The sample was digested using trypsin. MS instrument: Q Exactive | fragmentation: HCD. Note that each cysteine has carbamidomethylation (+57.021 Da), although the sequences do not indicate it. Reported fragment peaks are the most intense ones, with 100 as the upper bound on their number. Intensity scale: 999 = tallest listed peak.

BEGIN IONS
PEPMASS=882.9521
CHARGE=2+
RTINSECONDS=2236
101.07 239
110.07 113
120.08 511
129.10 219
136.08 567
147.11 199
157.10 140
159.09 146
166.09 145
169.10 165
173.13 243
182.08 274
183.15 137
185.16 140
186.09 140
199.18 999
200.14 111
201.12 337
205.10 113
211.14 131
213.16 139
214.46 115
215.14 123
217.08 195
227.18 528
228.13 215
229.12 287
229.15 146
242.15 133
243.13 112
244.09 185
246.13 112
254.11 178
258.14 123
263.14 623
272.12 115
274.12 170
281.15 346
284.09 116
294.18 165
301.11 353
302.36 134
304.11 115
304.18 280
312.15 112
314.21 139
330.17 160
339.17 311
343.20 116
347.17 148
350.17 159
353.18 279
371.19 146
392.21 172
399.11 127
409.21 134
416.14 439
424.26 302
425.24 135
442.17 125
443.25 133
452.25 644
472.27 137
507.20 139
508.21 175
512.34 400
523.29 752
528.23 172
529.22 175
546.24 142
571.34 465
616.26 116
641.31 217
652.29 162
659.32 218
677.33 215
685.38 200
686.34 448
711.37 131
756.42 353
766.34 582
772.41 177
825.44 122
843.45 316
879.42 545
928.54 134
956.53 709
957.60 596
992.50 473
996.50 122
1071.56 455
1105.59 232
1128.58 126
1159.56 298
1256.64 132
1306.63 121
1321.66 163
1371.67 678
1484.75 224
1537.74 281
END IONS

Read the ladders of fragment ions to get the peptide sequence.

Precursor m/z 882.9521, charge 2+, neutral mass 1763.890 Da.

In the b series, reading runs from the N-terminus and begins at a proton (1.007):
b2 304.18: +303.17 = a gap that fits F + R (order open)
b4 472.27: +168.09 = a gap that fits A + P (order open)
b5 571.34: +99.07 = V
b6 685.38: +114.04 = N
b7 756.42: +71.04 = A
b8 843.45: +87.03 = S
b9 956.53: +113.08 = L/I
b10 1071.56: +115.03 = D
b11 1128.58: +57.02 = G
b12 1256.64: +128.06 = Q
b13 1371.67: +115.03 = D
b14 1484.75: +113.08 = L/I
Last b ion to whole peptide (MH+, less water): 262.14 = a gap that fits V + Y (order open)

Together the steps give <gap 303.17><gap 168.09>VNASLDGQDL<gap 262.14>, with each open stretch written as its mass. L stands for leucine or isoleucine, which have the same mass.

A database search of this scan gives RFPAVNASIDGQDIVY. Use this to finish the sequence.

Gap 303.17 -> RF (303.170)
Gap 168.09 -> PA (168.090)
Gap 262.14 -> VY (262.132)
Whole peptide: calculated 1763.884 Da, measured 1763.890.

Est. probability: 0.99
Annotation: 956.53 = b9 | 1371.67 = b13 | 263.14 = y2-H2O | 136.08 = Y immonium | 120.08 = F immonium | 571.34 = b5 | 1071.56 = b10 | 686.34 = b13 2+ | 416.14 = int DGQD | 301.11 = int DGQ | 756.42 = b7 | 281.15 = y2 | 843.45 = b8 | 304.18 = b2 | 182.08 = y1 | 101.07 = Q immonium | 1484.75 = b14 | 677.33 = b13-H2O 2+ | 685.38 = b6 | 472.27 = b4 | 928.54 = a9 | 1256.64 = b12 | 1128.58 = b11 | 825.44 = b8-H2O